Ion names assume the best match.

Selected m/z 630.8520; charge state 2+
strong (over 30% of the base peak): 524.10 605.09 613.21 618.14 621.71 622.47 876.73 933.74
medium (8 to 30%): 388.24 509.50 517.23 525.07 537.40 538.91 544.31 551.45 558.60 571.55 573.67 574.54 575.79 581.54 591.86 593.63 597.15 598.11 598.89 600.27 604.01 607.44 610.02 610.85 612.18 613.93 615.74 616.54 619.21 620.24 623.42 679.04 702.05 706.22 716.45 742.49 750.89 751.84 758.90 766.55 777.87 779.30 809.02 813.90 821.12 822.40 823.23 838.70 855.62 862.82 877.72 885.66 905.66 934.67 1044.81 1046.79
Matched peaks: 621.71 precursor-18^2+, 524.10 y10^2+, 933.74 y9, 876.73 y8, 934.67 y9 iso1, 1046.79 y10, 551.45 y5, 877.72 y8 iso1, 855.62 b8-18, 388.24 y4
Top hit: LTIGPEVYGVGR
ID confidence: 99%
Other contenders: none
Chemical formula: C57H93N15O17
Error: +1.6 ppm
Share of listed intensity explained: 31%
Cleavages seen: 5 of 11
Measured neutral mass: 1259.689 Da
Residues whose order the peaks leave open: L1-T2, P5-V7, G9-R12

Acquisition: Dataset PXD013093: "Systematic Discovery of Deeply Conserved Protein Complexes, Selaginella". Species: Selaginella moellendorffii. Recorded for this sample: run type: fraction series; material: green tissue; extract: native protein extract, size exclusion chromatography; fraction: SEC fraction 06. Enzyme used for proteolysis: trypsin. The instrument was Orbitrap Fusion Lumos. Fragments were measured at unit resolution, so match them within 0.5 m/z.